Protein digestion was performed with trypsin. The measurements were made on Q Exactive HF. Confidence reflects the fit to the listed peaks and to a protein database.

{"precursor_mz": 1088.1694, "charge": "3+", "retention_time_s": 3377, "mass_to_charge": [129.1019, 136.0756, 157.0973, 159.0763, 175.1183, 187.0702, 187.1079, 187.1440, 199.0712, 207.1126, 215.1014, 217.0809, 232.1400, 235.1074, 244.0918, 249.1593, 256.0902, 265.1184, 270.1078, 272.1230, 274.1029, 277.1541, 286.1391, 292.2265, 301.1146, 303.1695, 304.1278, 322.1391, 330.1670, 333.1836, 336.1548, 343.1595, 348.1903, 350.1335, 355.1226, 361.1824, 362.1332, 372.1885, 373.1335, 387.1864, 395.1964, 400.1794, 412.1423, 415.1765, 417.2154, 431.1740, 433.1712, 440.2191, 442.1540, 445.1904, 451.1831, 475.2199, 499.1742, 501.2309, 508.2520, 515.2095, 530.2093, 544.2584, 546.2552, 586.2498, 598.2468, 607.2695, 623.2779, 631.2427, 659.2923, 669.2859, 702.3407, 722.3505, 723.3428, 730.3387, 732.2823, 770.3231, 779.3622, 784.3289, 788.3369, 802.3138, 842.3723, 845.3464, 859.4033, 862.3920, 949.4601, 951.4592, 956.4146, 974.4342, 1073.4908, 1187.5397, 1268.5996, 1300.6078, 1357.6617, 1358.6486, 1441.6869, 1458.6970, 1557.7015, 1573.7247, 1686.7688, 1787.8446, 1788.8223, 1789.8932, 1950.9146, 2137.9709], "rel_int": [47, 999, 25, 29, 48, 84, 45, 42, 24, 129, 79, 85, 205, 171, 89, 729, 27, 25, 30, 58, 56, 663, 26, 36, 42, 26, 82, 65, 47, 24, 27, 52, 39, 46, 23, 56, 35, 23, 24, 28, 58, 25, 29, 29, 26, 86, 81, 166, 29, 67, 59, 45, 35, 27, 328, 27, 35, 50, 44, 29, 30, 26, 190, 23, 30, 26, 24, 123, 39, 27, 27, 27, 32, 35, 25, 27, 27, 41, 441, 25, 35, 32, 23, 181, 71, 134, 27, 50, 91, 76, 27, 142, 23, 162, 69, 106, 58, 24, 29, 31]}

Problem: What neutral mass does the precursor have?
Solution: Taking the proton mass 1.00728 off the m/z and then multiplying by 3 gives 3261.486 Da.

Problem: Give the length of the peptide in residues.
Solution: 30 amino acid residues.

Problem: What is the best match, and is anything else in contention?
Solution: YLYASEGGEGVDAYTIDTGINVDHVDFEGR
Reliability: high

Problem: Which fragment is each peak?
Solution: int GV-CO at 129.10, Y immonium at 136.08, int GV at 157.10, int AS at 159.08, y1 at 175.12, int EG at 187.07, int VD-CO at 187.11, int SE-H2O at 199.07, int YA-CO at 207.11, int VD at 215.10, int SE at 217.08, y2 at 232.14, int YA at 235.11, int EGG at 244.09, a2 at 249.16, int SEG-H2O at 256.09, int YT at 265.12, int GVD at 272.12, int SEG at 274.10, b2 at 277.15, int EGV at 286.14, int GGEG at 301.11, int YAS-H2O at 304.13, int YAS at 322.14, int TID at 330.17, int AYT at 336.15, int GEGV at 343.16, int LYA at 348.19, int DAY at 350.13, y3 at 361.18, int EGGE at 373.13, int IDTG at 387.19, b3 at 440.22, int YASE at 451.18, y4 at 508.25, y5 at 623.28, y6 at 722.35, y7-NH3 at 842.37, y7 at 859.40, y8-H2O at 956.41, y8 at 974.43, y9 at 1073.49, y10 at 1187.54, y11 at 1300.61, y12 at 1357.66, y13-NH3 at 1441.69, y13 at 1458.70, y14 at 1573.72, y16 at 1787.84, y17 at 1950.91

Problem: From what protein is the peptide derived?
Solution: Subtilisin-like serine protease pepC (pepC, P33295, Aspergillus niger), residues 165 to 194 (not unique: other genes encoding it, 6).